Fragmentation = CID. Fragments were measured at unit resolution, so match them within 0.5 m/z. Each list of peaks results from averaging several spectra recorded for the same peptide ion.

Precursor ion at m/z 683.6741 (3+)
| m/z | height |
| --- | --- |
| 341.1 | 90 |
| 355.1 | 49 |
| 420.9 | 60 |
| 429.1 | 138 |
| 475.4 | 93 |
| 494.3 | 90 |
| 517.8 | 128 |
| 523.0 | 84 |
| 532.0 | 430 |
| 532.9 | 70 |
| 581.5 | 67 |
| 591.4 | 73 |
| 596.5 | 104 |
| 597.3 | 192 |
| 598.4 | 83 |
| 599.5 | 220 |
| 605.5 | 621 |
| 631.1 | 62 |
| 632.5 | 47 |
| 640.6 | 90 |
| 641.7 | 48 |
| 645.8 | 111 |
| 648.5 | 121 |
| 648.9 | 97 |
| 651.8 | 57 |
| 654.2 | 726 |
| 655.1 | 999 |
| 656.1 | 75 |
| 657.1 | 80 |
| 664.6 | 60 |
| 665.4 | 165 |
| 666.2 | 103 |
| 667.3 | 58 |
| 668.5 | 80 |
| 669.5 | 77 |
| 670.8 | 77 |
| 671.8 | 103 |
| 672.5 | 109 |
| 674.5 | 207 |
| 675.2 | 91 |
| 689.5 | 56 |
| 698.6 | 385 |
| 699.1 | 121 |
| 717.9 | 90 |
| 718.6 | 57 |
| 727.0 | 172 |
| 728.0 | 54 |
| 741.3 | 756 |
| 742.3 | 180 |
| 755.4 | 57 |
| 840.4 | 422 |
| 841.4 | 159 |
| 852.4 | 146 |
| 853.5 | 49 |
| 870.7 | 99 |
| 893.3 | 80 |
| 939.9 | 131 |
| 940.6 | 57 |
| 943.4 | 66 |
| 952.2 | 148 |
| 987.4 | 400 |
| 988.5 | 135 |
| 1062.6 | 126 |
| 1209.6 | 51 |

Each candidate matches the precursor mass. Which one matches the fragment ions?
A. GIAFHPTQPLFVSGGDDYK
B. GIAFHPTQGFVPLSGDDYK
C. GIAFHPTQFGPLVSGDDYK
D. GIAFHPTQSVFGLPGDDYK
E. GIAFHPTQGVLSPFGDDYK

Selected: A, GIAFHPTQPLFVSGGDDYK. Matched fragment ions of the b and y series: 21 for A, 8 for B, 8 for C, 8 for D and 10 for E.

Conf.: very strong
Marked peaks: 420.9 y8^2, 475.4 b9^2, 494.3 y9^2, 523.0 b10-H2O^2, 532.0 b10^2, 596.5 b11-H2O^2, 597.3 y5, 598.4 y5 13C, 599.5 y11^2, 605.5 b11^2, 645.8 b12-H2O^2, 654.2 y6, 655.1 b12^2, 689.5 b13-H2O^2, 698.6 b13^2, 717.9 b14-H2O^2, 727.0 b14^2, 741.3 y7, 742.3 y7 13C, 755.4 b15^2, 840.4 y8, 841.4 y8 13C, 852.4 b8, 853.5 b8 13C, 870.7 b17^2, 939.9 y17^2, 952.2 b18^2, 987.4 y9, 988.5 y9 13C, 1062.6 b10, 1209.6 b11